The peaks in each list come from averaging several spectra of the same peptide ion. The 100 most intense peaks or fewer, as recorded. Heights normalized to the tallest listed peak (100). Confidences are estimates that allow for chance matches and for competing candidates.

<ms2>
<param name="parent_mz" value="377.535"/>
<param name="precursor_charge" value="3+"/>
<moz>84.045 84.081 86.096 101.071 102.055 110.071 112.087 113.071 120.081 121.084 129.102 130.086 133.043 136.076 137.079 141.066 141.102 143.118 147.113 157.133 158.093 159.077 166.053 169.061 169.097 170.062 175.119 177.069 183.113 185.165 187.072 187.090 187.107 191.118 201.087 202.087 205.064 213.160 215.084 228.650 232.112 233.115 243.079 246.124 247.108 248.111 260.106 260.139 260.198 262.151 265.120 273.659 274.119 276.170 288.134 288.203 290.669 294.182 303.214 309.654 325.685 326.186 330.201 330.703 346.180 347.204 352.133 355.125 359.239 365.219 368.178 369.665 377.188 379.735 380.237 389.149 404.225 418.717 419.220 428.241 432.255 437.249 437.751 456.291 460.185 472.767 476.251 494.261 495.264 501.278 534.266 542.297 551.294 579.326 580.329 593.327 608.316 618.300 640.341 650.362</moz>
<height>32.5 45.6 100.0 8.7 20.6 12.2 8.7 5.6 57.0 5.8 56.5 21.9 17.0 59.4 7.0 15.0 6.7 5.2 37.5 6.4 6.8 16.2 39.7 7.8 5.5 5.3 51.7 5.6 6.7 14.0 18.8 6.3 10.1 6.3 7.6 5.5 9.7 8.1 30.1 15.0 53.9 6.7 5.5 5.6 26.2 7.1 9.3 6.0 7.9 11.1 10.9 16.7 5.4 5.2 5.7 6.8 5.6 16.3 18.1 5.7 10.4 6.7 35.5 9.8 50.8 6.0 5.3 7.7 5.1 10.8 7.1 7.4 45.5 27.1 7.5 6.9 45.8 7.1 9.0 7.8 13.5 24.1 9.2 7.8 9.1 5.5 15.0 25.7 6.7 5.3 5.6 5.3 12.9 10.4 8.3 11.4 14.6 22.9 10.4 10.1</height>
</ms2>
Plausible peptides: {"EGADVLTGGRR": "99%"}
Chemical formula: C45H79N17O17
Calculated mass: 1129.5840 Da
Matched intensity: 26%
Backbone bonds with an ion: 7 of 10
Taxon: Escherichia coli
Peaks accounted for: 86.10: immonium L/I, 175.12: y1, 330.20: y6 2+, 84.05: immonium E-H2O, 379.74: y7 2+, 437.25: y8 2+, 102.06: a1, 187.07: b2, 273.66: y5 2+, 159.08: a2, 330.70: y6 2+ 13C, 437.75: y8 2+ 13C, 112.09: immonium R-NH3, 169.06: b2-H2O, 428.24: y4-NH3, 355.13: b4-H2O, 380.24: y7 2+ 13C, 158.09: y1-NH3, 472.77: y9 2+, 501.28: y10 2+

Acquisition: The biological source of the sample is Escherichia coli. The spectra were recorded with HCD fragmentation.